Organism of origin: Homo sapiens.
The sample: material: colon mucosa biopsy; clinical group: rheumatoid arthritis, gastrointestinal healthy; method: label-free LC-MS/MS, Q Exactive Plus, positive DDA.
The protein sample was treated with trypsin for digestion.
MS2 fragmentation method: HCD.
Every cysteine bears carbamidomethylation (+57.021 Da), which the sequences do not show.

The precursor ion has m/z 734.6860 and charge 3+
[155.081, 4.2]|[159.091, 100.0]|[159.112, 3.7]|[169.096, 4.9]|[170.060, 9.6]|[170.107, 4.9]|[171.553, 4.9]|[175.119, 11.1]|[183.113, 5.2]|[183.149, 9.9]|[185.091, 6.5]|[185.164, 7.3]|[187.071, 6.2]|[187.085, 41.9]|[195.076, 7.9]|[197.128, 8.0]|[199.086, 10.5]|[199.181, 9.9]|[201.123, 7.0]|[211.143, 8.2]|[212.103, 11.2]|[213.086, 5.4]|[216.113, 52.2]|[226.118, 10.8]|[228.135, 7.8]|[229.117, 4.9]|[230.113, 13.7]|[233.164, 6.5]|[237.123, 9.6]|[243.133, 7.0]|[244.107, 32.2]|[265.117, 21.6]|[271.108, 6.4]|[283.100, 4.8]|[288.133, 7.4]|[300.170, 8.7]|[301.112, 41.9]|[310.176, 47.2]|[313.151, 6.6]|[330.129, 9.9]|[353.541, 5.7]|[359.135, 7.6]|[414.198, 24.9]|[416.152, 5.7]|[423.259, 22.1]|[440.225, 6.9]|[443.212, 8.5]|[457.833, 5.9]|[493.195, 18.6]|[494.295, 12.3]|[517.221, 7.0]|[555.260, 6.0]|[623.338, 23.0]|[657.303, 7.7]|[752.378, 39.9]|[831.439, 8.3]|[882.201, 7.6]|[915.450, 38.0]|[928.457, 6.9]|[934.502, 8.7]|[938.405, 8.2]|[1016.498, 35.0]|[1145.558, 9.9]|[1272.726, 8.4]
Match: GWGDQLIWTQTYEEALYK isolated at M+1
Posterior probability: 50%
Lower-ranked matches: GWGDQLIWTQ[Deamidated]TYEEALYK, probability 35%; anything else, probability 15%
Deamidation and a 13C precursor both add about 1 Da.
Peak identities (best match):
159.091: W immonium
212.103: internal-TQ-18
216.113: a2
230.113: internal-TQ
237.123: internal-TY-28
244.107: b2
265.117: internal-TY
288.133: internal-WT
300.170: internal-IW
301.112: internal-GDQ
310.176: y2
330.129: internal-EEA
359.135: internal-WGD
414.198: internal-GDQL
416.152: b4
423.259: y3
443.212: internal-EEAL
493.195: internal-YEEA
494.295: y4
623.338: y5
657.303: b6
752.378: y6
915.450: y7
1016.498: y8